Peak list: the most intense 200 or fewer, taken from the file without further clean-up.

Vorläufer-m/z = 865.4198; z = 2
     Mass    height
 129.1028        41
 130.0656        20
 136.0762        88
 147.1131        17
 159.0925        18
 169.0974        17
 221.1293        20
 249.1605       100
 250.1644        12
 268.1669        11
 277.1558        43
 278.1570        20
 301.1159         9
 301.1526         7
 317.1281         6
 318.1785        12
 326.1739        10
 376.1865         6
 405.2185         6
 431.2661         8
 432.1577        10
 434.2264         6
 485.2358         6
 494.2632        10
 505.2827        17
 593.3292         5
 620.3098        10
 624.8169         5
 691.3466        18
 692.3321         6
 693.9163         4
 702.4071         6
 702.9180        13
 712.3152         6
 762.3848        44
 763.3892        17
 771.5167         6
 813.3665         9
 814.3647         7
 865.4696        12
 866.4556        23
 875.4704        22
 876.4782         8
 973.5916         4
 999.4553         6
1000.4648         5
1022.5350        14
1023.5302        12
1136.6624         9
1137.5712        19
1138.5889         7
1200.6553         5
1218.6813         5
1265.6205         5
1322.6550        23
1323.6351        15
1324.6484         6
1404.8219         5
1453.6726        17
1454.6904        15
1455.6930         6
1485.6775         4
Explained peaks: 147.1131 y1; 505.2827 y4; 620.3098 y5; 691.3466 y6; 762.3848 y7; 875.4704 y8; 1022.5350 y9; 1137.5712 y10; 1265.6205 y11; 1322.6550 y12; 1453.6726 y13; 277.1558 b2; 129.1028 y1-H2O; 249.1605 a2; 301.1159 internal GQD; 317.1281 internal MGQ; 376.1865 internal DFI; 432.1577 internal MGQD; 136.0762 imm Y; 250.1644 a2 13C; 763.3892 y7 13C; 876.4782 y8 13C; 1023.5302 y9 13C
Ranking:
* YIMGQDFIAADNIMK	99%
Precursor error: +2.0 ppm | Cleavages seen: 11 of 14 | Species: Plasmodium falciparum | Neutral mass: 1728.825 Da

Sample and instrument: In terms of species, the sample is from Plasmodium falciparum 3D7. Formaldehyde cross-linked ring-stage parasites, nuclear chromatin sonicated, anti-HA immunoprecipitation of dCas9-3HA, on-bead trypsin/LysC digestion, C18 StageTip desalting; nanoLC-MS/MS data-dependent label-free on Q Exactive HF-X. The sample: strain: 3D7. The protein sample was treated with trypsin for digestion. Instrument: Q Exactive HF-X (fragmentation by HCD).